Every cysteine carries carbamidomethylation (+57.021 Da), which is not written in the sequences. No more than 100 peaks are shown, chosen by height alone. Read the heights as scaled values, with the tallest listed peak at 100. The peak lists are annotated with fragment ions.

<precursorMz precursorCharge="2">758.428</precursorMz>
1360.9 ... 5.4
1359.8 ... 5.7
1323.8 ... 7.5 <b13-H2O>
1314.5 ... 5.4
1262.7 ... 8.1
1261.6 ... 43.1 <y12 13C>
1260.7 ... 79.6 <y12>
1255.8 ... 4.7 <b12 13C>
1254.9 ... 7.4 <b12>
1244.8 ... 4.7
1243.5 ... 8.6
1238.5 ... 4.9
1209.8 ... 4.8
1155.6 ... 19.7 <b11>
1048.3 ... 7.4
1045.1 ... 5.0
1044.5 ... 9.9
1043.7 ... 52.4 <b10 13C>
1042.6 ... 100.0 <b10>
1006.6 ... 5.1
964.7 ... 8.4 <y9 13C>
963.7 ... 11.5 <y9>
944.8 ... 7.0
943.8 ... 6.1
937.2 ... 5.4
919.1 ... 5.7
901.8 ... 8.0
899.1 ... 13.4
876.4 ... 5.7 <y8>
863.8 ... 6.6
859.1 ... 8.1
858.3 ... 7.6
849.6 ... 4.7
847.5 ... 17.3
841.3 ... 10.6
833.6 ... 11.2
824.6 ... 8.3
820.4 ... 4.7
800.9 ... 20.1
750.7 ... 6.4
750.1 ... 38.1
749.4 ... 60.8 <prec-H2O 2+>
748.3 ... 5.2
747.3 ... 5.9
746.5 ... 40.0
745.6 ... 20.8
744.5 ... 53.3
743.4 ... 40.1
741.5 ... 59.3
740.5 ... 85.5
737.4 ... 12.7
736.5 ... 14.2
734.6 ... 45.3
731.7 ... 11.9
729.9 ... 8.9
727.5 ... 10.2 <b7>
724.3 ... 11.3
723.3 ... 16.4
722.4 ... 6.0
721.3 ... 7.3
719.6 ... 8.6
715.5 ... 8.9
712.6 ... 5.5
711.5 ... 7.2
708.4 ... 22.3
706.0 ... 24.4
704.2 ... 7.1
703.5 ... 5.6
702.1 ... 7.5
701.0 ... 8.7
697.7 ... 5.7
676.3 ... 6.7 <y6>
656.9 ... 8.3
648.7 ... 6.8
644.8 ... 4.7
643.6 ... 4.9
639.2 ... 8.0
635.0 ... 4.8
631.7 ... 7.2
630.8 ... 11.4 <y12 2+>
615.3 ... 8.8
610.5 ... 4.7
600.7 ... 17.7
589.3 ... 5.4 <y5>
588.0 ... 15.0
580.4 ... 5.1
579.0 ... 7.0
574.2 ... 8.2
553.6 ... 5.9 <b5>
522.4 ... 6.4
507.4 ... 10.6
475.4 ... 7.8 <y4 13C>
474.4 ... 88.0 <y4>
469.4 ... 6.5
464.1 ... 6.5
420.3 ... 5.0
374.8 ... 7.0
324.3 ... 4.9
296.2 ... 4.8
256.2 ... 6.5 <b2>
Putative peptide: VRPSLSSLSDLVSR
Match probability: 99%
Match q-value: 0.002 | Source protein: Nucleolar protein NET1 (NET1, P47035) | Position in protein: 1079-1092 | Residues whose order the peaks leave open: V1-R2, P3-L5, S13-R14

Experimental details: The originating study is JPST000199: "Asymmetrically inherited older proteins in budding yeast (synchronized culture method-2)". Species: Saccharomyces cerevisiae. Recorded for this sample: run type: fraction series; material: daughter cells; time: one synchronized cell cycle from virgin G1 cells; fraction: 24. Digestion enzyme: trypsin. Spectra were acquired on LTQ Orbitrap. Fragment m/z values are accurate only to about 0.5.